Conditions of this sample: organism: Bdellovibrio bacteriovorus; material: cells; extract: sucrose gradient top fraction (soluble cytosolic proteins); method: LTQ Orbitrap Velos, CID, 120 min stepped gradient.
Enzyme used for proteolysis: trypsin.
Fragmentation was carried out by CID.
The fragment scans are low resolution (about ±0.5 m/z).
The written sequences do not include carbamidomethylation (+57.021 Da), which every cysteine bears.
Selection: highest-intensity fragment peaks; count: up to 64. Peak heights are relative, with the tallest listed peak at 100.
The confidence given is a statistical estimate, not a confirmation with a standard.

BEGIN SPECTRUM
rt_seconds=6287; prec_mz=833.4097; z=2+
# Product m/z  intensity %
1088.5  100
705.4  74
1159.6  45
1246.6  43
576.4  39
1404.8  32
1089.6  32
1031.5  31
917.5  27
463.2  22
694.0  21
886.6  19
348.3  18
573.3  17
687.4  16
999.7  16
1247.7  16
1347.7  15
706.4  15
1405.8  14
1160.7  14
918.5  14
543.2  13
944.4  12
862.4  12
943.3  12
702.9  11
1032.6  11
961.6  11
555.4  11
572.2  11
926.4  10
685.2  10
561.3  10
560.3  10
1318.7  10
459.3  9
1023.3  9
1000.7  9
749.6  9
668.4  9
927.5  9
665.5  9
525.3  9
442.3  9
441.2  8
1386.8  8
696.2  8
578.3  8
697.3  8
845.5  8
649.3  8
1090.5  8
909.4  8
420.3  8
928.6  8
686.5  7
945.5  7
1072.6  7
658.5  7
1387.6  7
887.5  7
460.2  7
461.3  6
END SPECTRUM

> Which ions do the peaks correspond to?
348.3  y4
463.2  y5
576.4  y6
705.4  y7
917.5  y9
459.3  y9 2+
1031.5  y10
1088.5  y11
1159.6  y12
1246.6  y13
1347.7  y14
1404.8  y15
702.9  y15 2+
420.3  b4
578.3  b6
862.4  b9
961.6  b10
1090.5  b11
1318.7  b13
687.4  y7-H2O
560.3  b6-H2O
561.3  b6-NH3
845.5  b9-NH3
944.4  b10-NH3
1072.6  b11-H2O
706.4  y7 M+1
918.5  y9 M+1
945.5  b10-NH3 M+1
1032.6  y10 M+1
1089.6  y11 M+1
1160.7  y12 M+1
1247.7  y13 M+1
1405.8  y15 M+1

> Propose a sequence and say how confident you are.
* NFGTSAGNLVELDGSGK 0.99

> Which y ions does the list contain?
y4, y5, y6, y7, y9, y10, y11, y12, y13, y14 and y15.

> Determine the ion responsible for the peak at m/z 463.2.
mz=463.2; ion=y5; description=the last 5 residues (DGSGK), charge 1+

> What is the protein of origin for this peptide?
Cell wall surface anchor family protein (Bd1334, Q6MNC5, Bdellovibrio bacteriovorus), residues 582 to 598.